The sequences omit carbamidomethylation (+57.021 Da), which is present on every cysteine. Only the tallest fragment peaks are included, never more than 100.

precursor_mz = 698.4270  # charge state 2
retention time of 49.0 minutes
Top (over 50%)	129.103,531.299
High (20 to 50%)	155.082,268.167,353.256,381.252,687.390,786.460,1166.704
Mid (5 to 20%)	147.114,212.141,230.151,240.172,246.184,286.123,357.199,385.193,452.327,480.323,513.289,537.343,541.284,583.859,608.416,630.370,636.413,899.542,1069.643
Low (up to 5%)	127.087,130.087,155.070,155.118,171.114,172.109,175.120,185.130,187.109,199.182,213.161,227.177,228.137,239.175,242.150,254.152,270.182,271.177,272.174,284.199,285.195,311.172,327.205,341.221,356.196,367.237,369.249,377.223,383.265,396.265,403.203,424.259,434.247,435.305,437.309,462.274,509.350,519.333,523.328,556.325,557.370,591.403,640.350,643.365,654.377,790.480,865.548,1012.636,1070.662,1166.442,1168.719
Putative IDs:
* TKPGLLVGVPGMVK, 0.99
Modifications: none | Molecular formula: C64H114N16O16S | Monoisotopic mass: 1394.8319 Da | Explained intensity: 79% | Cleavages seen: 12 of 13 | Protein match: Glutathione hydrolase 7 (GGT7, Q9UJ14) | Position in protein: 224-237 | Residues whose order the peaks leave open: T1-K2
Assignments: 147.114 y1, 246.184 y2, 377.223 y3, 434.247 y4, 531.299 y5, 630.370 y6, 687.390 y7, 786.460 y8, 899.542 y9, 1012.636 y10, 1069.643 y11, 1166.704 y12, 583.859 y12++, 230.151 b2, 327.205 b3, 865.548 b9, 129.103 y1-H2O, 130.087 y1-NH3, 212.141 b2-H2O, 127.087 int(PG-CO), 155.082 int(PG), 171.114 int(GL), 199.182 int(LL-CO), 213.161 int(LV), 227.177 int(LL), 254.152 int(GVP), 268.167 int(PGL), 270.182 int(LVG), 284.199 int(GLL), 286.123 int(PGM), 311.172 int(GVPG), 381.252 int(PGLL), 383.265 int(GLLV), 385.193 int(VPGM), 396.265 int(KPGL), 480.323 int(PGLLV), 537.343 int(PGLLVG)

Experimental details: Sample from Homo sapiens. Fragmented by HCD.